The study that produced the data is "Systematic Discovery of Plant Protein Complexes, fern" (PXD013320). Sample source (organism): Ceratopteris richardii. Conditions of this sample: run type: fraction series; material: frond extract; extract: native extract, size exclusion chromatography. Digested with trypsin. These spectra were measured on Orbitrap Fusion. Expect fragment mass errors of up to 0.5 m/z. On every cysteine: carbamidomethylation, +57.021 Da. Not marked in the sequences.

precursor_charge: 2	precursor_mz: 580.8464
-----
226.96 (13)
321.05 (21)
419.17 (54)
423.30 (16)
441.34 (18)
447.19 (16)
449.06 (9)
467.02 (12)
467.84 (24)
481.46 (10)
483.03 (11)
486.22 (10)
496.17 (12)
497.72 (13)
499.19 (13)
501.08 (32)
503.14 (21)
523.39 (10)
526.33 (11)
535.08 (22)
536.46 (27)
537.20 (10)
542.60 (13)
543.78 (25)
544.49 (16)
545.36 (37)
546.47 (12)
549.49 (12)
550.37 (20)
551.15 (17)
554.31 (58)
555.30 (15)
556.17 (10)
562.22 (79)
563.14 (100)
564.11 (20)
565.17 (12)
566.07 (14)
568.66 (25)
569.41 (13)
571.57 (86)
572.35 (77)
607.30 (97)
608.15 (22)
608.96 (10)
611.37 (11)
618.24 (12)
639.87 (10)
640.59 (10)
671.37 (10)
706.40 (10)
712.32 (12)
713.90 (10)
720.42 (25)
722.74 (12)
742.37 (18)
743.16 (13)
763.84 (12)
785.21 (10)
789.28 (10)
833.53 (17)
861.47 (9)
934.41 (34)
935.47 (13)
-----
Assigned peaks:
y3 +PFR 419.17
y4 +M 550.37
y5 +G 607.30
y6 +L 720.42
y7 +L 833.53
y8 +T 934.41
y8++ 467.84
b4 441.34
b5 +L 554.31
b6 +G 611.37
b7 +M 742.37
b4-H2O 423.30
b5-H2O 536.46
prec-H2O++ 571.57
b5 iso1 555.30
y5 iso1 608.15
y8 iso1 935.47
Match: LLTLLGMPFR
Conf.: 99%
Calculated monoisotopic mass: 1159.6787 Da
Precursor mass error: -0.4 ppm
Explained intensity: 39%
Bond coverage: 6 of 9
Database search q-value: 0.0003
Source protein: Large ribosomal subunit protein uL5c (KP509_16G001900, A0A8T2SZ40)
Residues: 233-242
Residues whose order the peaks leave open: P8-R10